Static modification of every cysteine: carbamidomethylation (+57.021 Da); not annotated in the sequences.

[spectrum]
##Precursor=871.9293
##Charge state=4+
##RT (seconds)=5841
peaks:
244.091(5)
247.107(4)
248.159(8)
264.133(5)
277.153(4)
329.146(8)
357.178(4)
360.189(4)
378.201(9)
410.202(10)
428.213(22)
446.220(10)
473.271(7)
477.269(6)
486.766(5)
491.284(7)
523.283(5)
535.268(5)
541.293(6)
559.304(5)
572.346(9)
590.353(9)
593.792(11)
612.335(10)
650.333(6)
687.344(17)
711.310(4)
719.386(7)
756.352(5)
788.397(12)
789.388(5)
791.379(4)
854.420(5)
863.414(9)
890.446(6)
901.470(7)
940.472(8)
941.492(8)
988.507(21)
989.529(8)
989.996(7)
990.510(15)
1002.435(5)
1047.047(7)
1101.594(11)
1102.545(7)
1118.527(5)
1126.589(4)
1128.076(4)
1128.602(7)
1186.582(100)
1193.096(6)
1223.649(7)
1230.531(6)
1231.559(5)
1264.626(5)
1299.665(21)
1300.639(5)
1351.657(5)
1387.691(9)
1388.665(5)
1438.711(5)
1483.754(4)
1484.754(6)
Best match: QYPANQGQDVEYLVTGTHPYPPGPGVALTADTK
Match confidence: 90%
Could also be: none
Mods: none | Molecular formula: C156H234N40O51 | Theoretical neutral mass: 3483.6947 Da | Mass error: -1.9 ppm | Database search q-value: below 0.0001 | Measured neutral mass: 3483.688 Da | Residues whose order the peaks leave open: Q1-Q8, V10-E11, Y12-L13, T15-H18, P19-Y20, P22-G23, P24-V26, A27-L28, T29-D31, T32-K33
Assignments:
m/z 1299.665: y25 2+
m/z 612.335: y13 2+
m/z 248.159: y2
m/z 940.472: y19 2+
m/z 989.996: y20 2+
m/z 719.386: y7
m/z 1223.649: y13
m/z 1230.531: b11
m/z 1484.754: y15 13C
m/z 264.133: a2
m/z 535.268: y5
m/z 1002.435: b9
m/z 486.766: y10 2+
m/z 1126.589: y12
m/z 1483.754: y15
m/z 1128.076: y22 2+

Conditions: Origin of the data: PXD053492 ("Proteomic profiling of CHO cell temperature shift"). Biological source: Cricetulus griseus. Conditions of this sample: strain: CHO-K1 (monoclonal antibody producing); material: cells; medium: SFM-II; treatment: 37 °C (no shift). Enzyme: trypsin. The instrument in this experiment was Orbitrap Eclipse; ions were fragmented by HCD.